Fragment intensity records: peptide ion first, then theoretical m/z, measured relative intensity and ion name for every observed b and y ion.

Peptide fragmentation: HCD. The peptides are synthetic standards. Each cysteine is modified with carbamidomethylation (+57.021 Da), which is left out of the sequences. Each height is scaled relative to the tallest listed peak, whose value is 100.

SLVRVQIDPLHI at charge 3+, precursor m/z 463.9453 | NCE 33
132.102 3 y1
201.123 34 b2
228.650 4 b4²⁺
240.152 5 y4²⁺
269.161 100 y2
300.192 1 b3
342.214 2 b6²⁺
382.245 7 y3
456.293 8 b4
479.298 47 y4
545.822 9 y9²⁺
555.361 7 b5
594.325 11 y5
595.356 72 y10²⁺
651.898 5 y11²⁺
683.420 21 b6
707.409 5 y6
796.504 2 b7
835.467 1 y7
911.531 4 b8
934.536 2 y8

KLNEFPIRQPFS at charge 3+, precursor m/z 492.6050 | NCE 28
106.050 17 y1
242.186 1 b2
253.118 2 y2
316.674 1 b5²⁺
350.171 2 y3
365.200 2 b6²⁺
422.737 9 y7²⁺
485.272 26 b4
499.793 7 b8²⁺
563.822 100 b9²⁺
612.348 15 b10²⁺
632.340 18 b5
634.331 9 y5
685.883 25 b11²⁺
729.393 1 b6
747.415 5 y6
844.468 12 y7

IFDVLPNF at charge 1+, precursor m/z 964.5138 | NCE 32
261.160 13 b2
280.129 25 y2
376.187 93 b3
377.182 100 y3
475.255 33 b4
490.266 13 y4
588.339 3 b5

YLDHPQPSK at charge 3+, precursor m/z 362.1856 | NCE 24
147.113 10 y1
234.145 7 y2
265.124 2 b4²⁺
277.155 6 b2
278.658 34 y5²⁺
331.198 56 y3
347.188 47 y6²⁺
377.680 2 b6²⁺
404.701 75 y7²⁺
459.256 3 y4
461.243 100 y8²⁺
529.241 4 b4
556.309 61 y5
693.368 4 y6
754.352 3 b6
808.395 2 y7

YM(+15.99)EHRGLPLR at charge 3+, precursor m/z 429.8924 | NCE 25
175.119 6 y1
193.132 3 y3²⁺
311.106 8 b2
356.235 10 y6²⁺
367.158 4 b5²⁺
385.256 20 y3
395.669 3 b6²⁺
424.764 51 y7²⁺
440.149 3 b3
452.211 12 b7²⁺
489.286 100 y8²⁺
500.737 1 b8²⁺
555.361 6 y5
557.279 2 b9²⁺
562.803 65 y9²⁺
577.208 1 b4